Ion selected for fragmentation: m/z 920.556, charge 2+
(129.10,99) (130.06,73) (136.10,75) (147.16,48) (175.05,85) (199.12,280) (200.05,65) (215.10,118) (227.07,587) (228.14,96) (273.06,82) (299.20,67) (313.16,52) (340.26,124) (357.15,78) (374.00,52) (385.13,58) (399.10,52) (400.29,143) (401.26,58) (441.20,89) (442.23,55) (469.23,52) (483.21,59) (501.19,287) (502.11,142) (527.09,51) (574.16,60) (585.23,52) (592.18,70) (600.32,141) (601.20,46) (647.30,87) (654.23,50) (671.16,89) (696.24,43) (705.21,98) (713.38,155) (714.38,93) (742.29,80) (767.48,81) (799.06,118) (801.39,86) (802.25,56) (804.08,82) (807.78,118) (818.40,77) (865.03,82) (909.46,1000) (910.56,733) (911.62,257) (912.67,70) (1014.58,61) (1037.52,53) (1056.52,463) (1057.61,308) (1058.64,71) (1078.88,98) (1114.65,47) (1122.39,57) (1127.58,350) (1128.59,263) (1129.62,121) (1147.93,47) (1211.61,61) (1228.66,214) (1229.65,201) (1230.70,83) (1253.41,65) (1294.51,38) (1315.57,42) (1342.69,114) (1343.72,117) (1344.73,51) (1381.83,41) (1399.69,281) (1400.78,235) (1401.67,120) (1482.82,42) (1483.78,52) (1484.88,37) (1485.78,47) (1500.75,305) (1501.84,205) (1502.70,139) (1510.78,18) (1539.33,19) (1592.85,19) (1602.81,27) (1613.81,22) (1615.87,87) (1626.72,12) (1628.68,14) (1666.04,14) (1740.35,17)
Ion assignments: 147.16 (y1 +K); 400.29 (y3 +PR); 501.19 (y4 +T); 600.32 (y5 +V); 909.46 (y8 +PVL); 1056.52 (y9 +F); 1127.58 (y10 +A); 1228.66 (y11 +T); 1342.69 (y12 +N); 1399.69 (y13 +G); 1500.75 (y14 +T); 1613.81 (y15 +I); 227.07 (b2 +LL); 340.26 (b3 +I); 441.20 (b4 +T); 129.10 (y1-H2O); 483.21 (y4-H2O); 1211.61 (y11-NH3); 1381.83 (y13-H2O); 1482.82 (y14-H2O); 1483.78 (y14-NH3); 696.24 (b7-NH3); 199.12 (a2); 713.38 (y6 or b7); 601.20 (y5 isotope); 910.56 (y8 isotope); 1057.61 (y9 isotope); 1128.59 (y10 isotope); 1229.65 (y11 isotope); 1343.72 (y12 isotope); 1400.78 (y13 isotope); 1484.88 (y14-NH3 isotope); 1501.84 (y14 isotope)
Sequences that fit:
1. LLITGNTAFPVLVTPRK: 0.99
Elemental formula: C86H146N22O22 | Calculated monoisotopic mass: 1839.0982 Da | Bond coverage: 12 of 16 | From protein: TRPM8 channel-associated factor homolog (LOC108711268, A0A1L8GZZ1) | Position in protein: 28-44 | Organism: Xenopus laevis | Precursor neutral mass: 1839.097 Da | Order not shown by the fragments: P10-L12, P15-R16

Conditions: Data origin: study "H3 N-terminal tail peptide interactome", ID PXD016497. The sample derives from Xenopus laevis. Conditions of this sample: material: egg extract; extract: biotinylated H3.3 N-terminal tail peptide pull-down, streptavidin beads. The proteins were cleaved with trypsin. Mass spectrometer: Orbitrap Fusion. Fragmentation method: HCD. Low-resolution MS/MS; allow 0.5 m/z on fragment masses.